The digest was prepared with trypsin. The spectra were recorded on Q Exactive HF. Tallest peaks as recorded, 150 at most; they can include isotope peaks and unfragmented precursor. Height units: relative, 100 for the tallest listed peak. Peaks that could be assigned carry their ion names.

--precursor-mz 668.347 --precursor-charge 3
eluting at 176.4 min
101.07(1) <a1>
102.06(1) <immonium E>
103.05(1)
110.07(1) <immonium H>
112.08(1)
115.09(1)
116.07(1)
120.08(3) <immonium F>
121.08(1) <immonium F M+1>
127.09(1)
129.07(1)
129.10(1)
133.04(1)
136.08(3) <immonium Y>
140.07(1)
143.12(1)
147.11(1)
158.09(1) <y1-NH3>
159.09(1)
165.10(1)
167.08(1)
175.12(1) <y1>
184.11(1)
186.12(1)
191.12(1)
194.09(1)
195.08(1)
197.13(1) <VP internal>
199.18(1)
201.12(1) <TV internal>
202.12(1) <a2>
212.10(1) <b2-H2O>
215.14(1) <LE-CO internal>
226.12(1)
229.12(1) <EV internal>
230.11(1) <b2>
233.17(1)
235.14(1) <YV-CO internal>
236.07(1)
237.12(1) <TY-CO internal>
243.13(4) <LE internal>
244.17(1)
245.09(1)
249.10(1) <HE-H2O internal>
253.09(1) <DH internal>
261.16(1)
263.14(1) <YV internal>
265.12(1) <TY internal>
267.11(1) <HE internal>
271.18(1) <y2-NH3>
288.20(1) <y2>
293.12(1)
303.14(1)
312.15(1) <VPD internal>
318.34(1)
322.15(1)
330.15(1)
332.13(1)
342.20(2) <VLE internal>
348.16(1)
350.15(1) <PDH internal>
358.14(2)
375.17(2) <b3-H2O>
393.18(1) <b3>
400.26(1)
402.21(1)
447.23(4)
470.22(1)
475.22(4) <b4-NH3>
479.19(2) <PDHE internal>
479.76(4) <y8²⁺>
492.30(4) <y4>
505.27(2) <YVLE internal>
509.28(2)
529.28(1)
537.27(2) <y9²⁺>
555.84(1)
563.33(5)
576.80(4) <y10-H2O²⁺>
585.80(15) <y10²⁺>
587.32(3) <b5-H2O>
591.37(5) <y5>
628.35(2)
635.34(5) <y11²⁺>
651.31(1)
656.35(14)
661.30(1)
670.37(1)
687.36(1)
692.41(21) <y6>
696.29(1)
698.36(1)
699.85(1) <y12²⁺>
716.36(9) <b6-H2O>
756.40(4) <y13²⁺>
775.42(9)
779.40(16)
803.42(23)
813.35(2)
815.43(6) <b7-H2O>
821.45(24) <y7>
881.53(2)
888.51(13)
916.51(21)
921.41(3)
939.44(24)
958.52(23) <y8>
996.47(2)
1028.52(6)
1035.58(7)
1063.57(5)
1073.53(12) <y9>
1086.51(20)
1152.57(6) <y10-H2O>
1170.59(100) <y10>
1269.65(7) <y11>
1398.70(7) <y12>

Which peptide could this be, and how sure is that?
1) QTYVLEVPDHETVGFLR (0.99)

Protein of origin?
Putative ubiquitin (BN1205_003330, B6KH70, Toxoplasma gondii), residues 115 to 131.

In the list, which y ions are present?
y1, y2, y4, y5, y6, y7, y8, y9, y10, y11, y12 and y13.

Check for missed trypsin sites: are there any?
Missed cleavages: none.

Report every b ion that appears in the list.
b2 and b3.